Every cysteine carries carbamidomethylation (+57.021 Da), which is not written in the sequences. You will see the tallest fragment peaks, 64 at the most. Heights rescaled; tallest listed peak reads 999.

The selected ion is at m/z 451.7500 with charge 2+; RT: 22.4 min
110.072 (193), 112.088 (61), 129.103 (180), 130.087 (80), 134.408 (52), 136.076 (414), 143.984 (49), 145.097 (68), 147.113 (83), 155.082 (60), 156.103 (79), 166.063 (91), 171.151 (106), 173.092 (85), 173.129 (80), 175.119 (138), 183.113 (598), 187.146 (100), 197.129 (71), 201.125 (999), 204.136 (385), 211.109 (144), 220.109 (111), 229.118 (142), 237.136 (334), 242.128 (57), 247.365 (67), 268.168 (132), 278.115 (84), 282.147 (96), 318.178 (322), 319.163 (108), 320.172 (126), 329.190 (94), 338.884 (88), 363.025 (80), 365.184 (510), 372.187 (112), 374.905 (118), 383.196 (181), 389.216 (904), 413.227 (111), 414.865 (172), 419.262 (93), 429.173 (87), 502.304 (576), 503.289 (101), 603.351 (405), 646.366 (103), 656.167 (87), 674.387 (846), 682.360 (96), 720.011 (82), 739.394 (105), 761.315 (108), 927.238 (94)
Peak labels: 147.113 (y1 +K); 204.136 (y2 +G); 318.178 (y3 +N); 389.216 (y4 +A); 502.304 (y5 +I); 603.351 (y6 +T); 674.387 (y7 +A); 229.118 (b2 +EV); 129.103 (y1-18); 130.087 (y1-17); 372.187 (y4-17); 211.109 (b2-18); 282.147 (b3-18); 383.196 (b4-18); 201.125 (a2); 145.097 (internal AT-28); 155.082 (internal AT-18); 173.092 (internal AT)
Call: EVATIANGK
Assignment confidence: very likely, 90%
Could also be: nothing close
Chemical formula: C38H67N11O14
Monoisotopic mass: 901.4869 Da
Precursor error: -1.6 ppm
Explained intensity: 52%
Cleavages seen: 7 of 8
Source protein: C-Jun-amino-terminal kinase-interacting protein 3 (MAPK8IP3, Q9UPT6)
Measured neutral mass: 901.485 Da

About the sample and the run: Derived from Homo sapiens. MS/MS fragmentation: HCD.